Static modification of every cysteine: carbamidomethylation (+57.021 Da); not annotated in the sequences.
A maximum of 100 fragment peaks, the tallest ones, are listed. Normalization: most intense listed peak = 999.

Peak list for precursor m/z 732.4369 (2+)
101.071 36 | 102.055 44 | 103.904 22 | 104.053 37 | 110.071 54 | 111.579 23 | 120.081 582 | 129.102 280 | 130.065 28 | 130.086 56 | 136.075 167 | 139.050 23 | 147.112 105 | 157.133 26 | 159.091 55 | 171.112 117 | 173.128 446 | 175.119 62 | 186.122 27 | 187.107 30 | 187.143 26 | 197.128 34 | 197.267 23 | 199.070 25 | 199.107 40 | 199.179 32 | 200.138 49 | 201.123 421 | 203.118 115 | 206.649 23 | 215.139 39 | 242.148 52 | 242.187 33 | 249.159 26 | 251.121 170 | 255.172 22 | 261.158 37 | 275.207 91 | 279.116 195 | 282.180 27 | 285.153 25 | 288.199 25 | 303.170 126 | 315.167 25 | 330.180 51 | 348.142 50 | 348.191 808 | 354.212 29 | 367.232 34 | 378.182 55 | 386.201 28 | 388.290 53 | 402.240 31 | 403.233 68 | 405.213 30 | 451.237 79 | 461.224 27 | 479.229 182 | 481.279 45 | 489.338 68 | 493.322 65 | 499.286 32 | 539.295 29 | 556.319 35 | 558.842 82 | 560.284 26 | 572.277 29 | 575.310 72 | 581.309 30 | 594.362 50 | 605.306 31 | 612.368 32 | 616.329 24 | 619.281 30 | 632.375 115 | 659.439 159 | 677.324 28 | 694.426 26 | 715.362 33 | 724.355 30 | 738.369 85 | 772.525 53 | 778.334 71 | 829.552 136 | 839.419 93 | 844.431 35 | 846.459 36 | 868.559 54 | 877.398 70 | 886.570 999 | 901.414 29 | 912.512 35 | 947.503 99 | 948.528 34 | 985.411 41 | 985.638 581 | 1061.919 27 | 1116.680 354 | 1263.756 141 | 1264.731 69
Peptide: SLFMVGGIGLTLKK - very strong, 99%
Modifications: none
Elemental formula: C68H118N16O17S
Calculated monoisotopic mass: 1462.8582 Da
Bonds covered: 11 of 13
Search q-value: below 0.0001
Taxon: Bacillus atrophaeus
Measured neutral mass: 1462.859 Da
Identified fragments: y1 (147.112), y2 (275.207), y3 (388.290), y4 (489.338), y6 (659.439), y7 (772.525), y8 (829.552), y9 (886.570), y10 (985.638), y10^2+ (493.322), y11 (1116.680), y11^2+ (558.842), y12 (1263.756), y12^2+ (632.375), b2 (201.123), b3 (348.191), b4 (479.229), y1-18 (129.102), y1-17 (130.086), y9-18 (868.559), b3-18 (330.180), b4-18 (461.224), b5-18 (560.284), b9-18 (844.431), a2 (173.128), a4 (451.237), int(GI) (171.112), int(LT-28) (187.143), int(LT-18) (197.128), int(LT) (215.139), int(LK) (242.187), int(FM-28) (251.121), int(LF) (261.158), int(FM) (279.116), int(GGIG) (285.153), int(FMV) (378.182), immonium M (104.053), immonium F (120.081)

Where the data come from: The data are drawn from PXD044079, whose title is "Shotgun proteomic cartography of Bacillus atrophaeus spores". Sample from Bacillus atrophaeus ATCC 9372. Recorded for this sample: strain: ATCC 9372; material: spores; extract: SDS-PAGE single band, trypsin digest. The protease used was trypsin. Measurements were performed with Q Exactive HF as the instrument.